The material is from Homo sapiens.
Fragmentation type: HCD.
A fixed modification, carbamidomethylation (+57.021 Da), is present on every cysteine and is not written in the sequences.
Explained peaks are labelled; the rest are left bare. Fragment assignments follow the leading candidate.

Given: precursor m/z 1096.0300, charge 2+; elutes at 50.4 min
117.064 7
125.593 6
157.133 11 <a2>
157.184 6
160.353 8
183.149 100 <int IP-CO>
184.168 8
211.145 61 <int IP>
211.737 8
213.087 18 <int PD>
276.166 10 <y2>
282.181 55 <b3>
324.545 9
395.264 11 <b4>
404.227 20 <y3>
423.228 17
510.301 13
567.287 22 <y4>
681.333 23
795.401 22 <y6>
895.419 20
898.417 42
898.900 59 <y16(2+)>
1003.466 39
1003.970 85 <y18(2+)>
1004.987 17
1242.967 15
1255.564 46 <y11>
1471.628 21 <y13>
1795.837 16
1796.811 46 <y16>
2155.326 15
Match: AIPIPDLSEGNSSDIN(deam)YQTR, leaning; AIPIPDLSEGN(deam)SSDINYQTR, doubtful
Source protein: Tyrosine-protein phosphatase non-receptor type 12 (PTPN12, Q05209)
Protein positions: 544-563
Species: Homo sapiens
Neutral mass: 2190.045 Da